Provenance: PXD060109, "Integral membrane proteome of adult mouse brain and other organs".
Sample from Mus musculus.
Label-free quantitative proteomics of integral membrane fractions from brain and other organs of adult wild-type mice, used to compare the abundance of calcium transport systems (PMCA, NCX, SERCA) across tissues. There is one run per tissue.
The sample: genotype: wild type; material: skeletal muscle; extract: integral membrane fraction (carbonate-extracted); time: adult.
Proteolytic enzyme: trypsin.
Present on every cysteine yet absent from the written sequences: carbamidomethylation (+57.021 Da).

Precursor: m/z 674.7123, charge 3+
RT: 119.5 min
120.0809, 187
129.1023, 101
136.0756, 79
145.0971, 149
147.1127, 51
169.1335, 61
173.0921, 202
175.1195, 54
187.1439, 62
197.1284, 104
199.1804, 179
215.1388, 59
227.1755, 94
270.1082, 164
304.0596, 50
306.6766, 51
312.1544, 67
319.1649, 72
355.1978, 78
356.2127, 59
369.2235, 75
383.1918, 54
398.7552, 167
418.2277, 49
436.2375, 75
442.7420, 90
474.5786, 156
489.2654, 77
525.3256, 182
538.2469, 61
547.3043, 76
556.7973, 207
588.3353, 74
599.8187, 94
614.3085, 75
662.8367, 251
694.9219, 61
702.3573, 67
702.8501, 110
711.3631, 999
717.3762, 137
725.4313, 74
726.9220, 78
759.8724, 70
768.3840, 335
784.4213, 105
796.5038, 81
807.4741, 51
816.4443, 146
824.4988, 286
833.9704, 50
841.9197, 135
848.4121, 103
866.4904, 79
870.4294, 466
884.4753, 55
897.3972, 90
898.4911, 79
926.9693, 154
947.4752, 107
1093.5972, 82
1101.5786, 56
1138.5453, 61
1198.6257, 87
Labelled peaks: b7+ = 824.4988, y8+ = 816.4443, y7+ = 717.3762, y1-H2O+ = 129.1023, y12++ = 599.8187, y12+ = 1198.6257, b10+ = 1093.5972, y5+ = 489.2654, b10++ = 547.3043, b6+ = 725.4313, y6+ = 588.3353, y3+ = 319.1649, y11+ = 1101.5786, y1+ = 147.1127, b5++ = 306.6766, b7-NH3+ = 807.4741, y4+ = 418.2277
Best candidate: IRARDIVPGDIVEVAVGDK
Chance of being right: 90%
Other possibilities: none close
PTMs: none | Calculated monoisotopic mass: 2021.1269 Da | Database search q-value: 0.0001 | Protein's organism: Mus musculus | Observed mass: 2021.115 Da